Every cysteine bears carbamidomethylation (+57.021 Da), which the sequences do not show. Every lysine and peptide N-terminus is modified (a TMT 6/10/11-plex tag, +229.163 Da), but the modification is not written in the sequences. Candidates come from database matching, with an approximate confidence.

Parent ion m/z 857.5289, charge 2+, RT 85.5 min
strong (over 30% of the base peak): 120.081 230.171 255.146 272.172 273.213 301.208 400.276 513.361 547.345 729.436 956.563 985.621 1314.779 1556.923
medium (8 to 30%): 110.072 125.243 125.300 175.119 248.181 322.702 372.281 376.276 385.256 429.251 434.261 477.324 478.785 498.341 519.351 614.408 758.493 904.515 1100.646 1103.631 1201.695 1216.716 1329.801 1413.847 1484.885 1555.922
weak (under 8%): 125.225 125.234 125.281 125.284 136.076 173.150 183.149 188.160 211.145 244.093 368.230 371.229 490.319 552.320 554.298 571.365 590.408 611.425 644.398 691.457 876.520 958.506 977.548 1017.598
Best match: AVLTDQVFLLLPR 99%
Formula: C78[13C]4H137N18[15N]O20 | Bond coverage: 11 of 12 | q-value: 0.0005 | Source protein: Epidermal retinol dehydrogenase 2 (sdr16c5, A0A8C4ZQ53) | Species: Gadus morhua
Annotated peaks: 120.08 [imm. F], 175.12 [y(1)], 183.15 [internal LP-CO], 211.15 [internal LP], 230.17 [intact tag], 244.09 [internal DQ], 255.15 [y(2)-NH3], 272.17 [y(2)], 273.21 [a(1)], 301.21 [b(1)], 368.23 [y(3)-NH3], 372.28 [a(2)], 385.26 [y(3)], 400.28 [b(2)], 498.34 [y(4)], 513.36 [b(3)], 611.43 [y(5)], 614.41 [b(4)], 729.44 [b(5)], 758.49 [y(6)], 956.56 [b(7)], 985.62 [y(8)], 1100.65 [y(9)], 1103.63 [b(8)], 1201.70 [y(10)], 1216.72 [b(9)], 1314.78 [y(11)], 1329.80 [b(10)], 1413.85 [y(12)]

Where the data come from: Derived from Gadus morhua. Sample conditions: material: liver. Digest: trypsin. For these measurements the instrument was Q Exactive and fragmentation was done by HCD.